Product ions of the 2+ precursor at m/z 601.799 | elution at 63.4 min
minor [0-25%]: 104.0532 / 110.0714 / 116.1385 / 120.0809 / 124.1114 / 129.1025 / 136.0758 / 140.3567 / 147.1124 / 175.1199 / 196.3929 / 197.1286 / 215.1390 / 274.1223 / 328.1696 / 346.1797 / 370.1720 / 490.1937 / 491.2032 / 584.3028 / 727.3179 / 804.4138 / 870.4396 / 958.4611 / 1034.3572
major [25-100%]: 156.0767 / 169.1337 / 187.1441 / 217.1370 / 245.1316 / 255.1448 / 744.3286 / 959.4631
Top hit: IMTIC[+57.0215]TIDVH [0.99]
Modifications: carbamidomethylation on C5 | Monoisotopic mass: 1201.5835 Da | Bonds covered: 7 of 9 | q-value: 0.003 | Observed mass: 1201.583 Da | Specificity: one end was not made by the enzyme | Residues whose order the peaks leave open: I1-M2, T6-I7
Peak identities:
* 156.08 = y1
* 255.14 = y2
* 370.17 = y3
* 584.30 = y5
* 744.33 = y6
* 958.46 = y8
* 245.13 = b2
* 346.18 = b3
* 328.17 = b3-H2O
* 217.14 = a2
* 187.14 = internal TI-CO
* 197.13 = internal TI-H2O
* 215.14 = internal TI
* 274.12 = internal IC[+57.0215]
* 490.19 = internal C[+57.0215]TID
* 104.05 = immonium M
* 110.07 = immonium H

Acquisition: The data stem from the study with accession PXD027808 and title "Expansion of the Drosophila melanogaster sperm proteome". The specimen is from Drosophila melanogaster. Conditions of this sample: strain: w1118; material: sperm from seminal vesicles; time: 7 days old; medium: cornmeal medium. Peptides were produced with trypsin as the protease. MS used: Q Exactive.